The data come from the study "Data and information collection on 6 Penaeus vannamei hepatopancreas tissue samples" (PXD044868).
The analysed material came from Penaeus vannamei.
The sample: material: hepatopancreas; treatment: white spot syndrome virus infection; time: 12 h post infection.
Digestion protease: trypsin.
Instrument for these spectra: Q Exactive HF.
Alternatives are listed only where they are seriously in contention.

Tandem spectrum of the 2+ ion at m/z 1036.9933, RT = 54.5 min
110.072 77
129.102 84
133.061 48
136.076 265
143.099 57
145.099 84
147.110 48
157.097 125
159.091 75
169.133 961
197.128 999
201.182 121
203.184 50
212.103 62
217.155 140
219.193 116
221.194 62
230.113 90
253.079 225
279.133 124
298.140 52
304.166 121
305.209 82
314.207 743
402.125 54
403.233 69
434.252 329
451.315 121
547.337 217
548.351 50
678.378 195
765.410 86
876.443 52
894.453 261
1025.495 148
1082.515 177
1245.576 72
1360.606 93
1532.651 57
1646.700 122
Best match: [iTRAQ8plex]-ELMSEMGYDGDNIPVV
Assignment confidence: confident
Mods: an iTRAQ 8-plex tag on the N-terminus
Calculated mass: 2071.9749 Da
Protein match: Elongation factor Tu (C7M84_023238, A0A3R7QM95)
Protein positions: 202-217
Organism: Penaeus vannamei
Neutral mass: 2071.972 Da
What each peak is:
Imm-Y: 136.076
internal-PV-CO: 169.133
internal-PV: 197.128
y2: 217.155
y3: 314.207
internal-DGDN: 402.125
b1: 434.252
b2: 547.337
b3: 678.378
b4: 765.410
b5-H2O: 876.443
b5: 894.453
b6: 1025.495
b7: 1082.515
b8: 1245.576
b9: 1360.606
b11: 1532.651
b12: 1646.700